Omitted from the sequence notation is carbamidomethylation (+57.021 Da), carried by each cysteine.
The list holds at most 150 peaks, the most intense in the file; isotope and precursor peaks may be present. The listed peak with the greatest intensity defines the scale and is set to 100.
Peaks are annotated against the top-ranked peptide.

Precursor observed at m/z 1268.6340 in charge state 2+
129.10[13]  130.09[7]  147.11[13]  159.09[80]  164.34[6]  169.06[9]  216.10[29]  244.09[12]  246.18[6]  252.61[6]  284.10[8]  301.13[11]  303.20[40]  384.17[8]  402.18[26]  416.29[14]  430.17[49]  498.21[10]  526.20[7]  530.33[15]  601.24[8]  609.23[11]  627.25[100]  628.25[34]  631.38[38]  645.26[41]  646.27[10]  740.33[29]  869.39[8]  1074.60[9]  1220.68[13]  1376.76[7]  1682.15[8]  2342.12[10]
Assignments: 147.11 is y1 | 246.18 is y2 | 303.20 is y3 | 416.29 is y4 | 530.33 is y5 | 631.38 is y6 | 1220.68 is y11 | 1376.76 is y13 | 244.09 is b3 | 430.17 is b4 | 645.26 is b6 | 129.10 is y1-H2O | 130.09 is y1-NH3 | 169.06 is b2-H2O | 526.20 is b5-H2O | 627.25 is b6-H2O | 740.33 is b7-H2O | 216.10 is a3 | 402.18 is a4 | 301.13 is int. WN | 159.09 is imm W | 646.27 is b6 M+1
Hits: {"[Acetyl]-SGGWNTIESDAGVFTDLLTNLGVK": "fairly high"}
Precursor error: +1.6 ppm | Cleavages seen: 11 of 23 | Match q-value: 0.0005 | Source protein: Ubiquitin carboxyl-terminal hydrolase (NCU03704, Q1K7Z3) | Location: 2-25 | Taxon: Neurospora crassa | Residues the ladder does not order: S1-G3, N5-T6, I7-A11, G12-V13, F14-L18

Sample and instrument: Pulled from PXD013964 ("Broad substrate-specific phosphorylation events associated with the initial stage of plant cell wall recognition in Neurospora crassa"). In terms of species, the sample is from Neurospora crassa. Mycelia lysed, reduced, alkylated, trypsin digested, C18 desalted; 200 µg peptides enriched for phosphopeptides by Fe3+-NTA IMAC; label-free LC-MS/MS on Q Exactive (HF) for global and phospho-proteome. Experimental condition: strain: FGSC 2489; genotype: wild type; medium: Vogel's salts, pre-grown on 2% sucrose; treatment: D-xylose; dose: 2 mM; time: 2 minute. The protein sample was treated with trypsin for digestion.